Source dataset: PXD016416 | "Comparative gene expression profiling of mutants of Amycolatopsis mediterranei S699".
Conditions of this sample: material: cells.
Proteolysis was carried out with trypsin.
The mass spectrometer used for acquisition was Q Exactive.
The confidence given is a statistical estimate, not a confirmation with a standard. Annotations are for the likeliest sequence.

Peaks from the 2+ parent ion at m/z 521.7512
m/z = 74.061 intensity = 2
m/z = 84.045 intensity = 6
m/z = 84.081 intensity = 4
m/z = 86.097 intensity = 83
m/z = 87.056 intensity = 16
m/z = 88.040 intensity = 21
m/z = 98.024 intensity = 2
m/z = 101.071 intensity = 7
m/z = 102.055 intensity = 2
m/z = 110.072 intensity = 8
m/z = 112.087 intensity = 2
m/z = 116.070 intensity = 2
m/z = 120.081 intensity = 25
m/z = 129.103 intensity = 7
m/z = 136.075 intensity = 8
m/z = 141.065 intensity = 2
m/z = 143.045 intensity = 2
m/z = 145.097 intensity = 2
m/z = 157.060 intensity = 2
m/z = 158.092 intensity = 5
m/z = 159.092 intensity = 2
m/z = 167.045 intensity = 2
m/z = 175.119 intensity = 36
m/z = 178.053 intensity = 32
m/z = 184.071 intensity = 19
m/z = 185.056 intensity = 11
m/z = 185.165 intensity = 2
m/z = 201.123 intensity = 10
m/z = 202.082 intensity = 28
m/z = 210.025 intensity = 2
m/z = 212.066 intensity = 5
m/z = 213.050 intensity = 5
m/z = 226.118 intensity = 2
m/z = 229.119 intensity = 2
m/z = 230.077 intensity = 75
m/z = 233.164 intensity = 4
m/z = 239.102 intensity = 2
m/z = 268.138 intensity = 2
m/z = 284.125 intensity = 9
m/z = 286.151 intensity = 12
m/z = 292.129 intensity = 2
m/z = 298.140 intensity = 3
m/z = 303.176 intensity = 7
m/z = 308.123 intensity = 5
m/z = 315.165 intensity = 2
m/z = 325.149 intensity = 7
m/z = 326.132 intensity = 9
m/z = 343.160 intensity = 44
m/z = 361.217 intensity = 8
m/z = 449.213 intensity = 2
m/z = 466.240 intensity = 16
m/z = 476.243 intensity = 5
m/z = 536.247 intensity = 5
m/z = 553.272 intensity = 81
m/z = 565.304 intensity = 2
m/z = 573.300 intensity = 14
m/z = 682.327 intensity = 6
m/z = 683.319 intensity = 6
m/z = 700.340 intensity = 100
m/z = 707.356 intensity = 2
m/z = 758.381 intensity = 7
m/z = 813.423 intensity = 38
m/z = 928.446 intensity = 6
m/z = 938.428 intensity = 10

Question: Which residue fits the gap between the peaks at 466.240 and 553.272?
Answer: A difference of 87.032 is observed; it matches serine (S), residue mass 87.032.

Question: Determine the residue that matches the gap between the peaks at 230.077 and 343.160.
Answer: Peak-to-peak difference 113.083; matches leucine or isoleucine (L/I), residue mass 113.084.

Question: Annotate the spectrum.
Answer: 175.119: y1 +R, 303.176: y2 +Q, 466.240: y3 +Y, 553.272: y4 +S, 700.340: y5 +F, 813.423: y6 +L, 928.446: y7 +D, 230.077: b2 +ND, 343.160: b3 +L, 158.092: y1-NH3, 286.151: y2-NH3, 449.213: y3-NH3, 536.247: y4-NH3, 682.327: y5-H2O, 683.319: y5-NH3, 212.066: b2-H2O, 213.050: b2-NH3, 325.149: b3-H2O, 326.132: b3-NH3, 87.056: a1, 202.082: a2, 315.165: a3, 201.123: internal DL-CO, 229.119: internal DL, 292.129: internal YQ, 84.045: imm Q-NH3, 86.097: imm L/I, 88.040: imm D, 101.071: imm Q, 112.087: imm R-NH3, 120.081: imm F, 136.075: imm Y

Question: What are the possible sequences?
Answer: NDLFSYQR
Probability: 0.99
Alternative assignments: n/a

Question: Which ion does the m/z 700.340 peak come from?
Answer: The m/z 700.340 peak is y5, meaning the last 5 residues (FSYQR), charge 1+.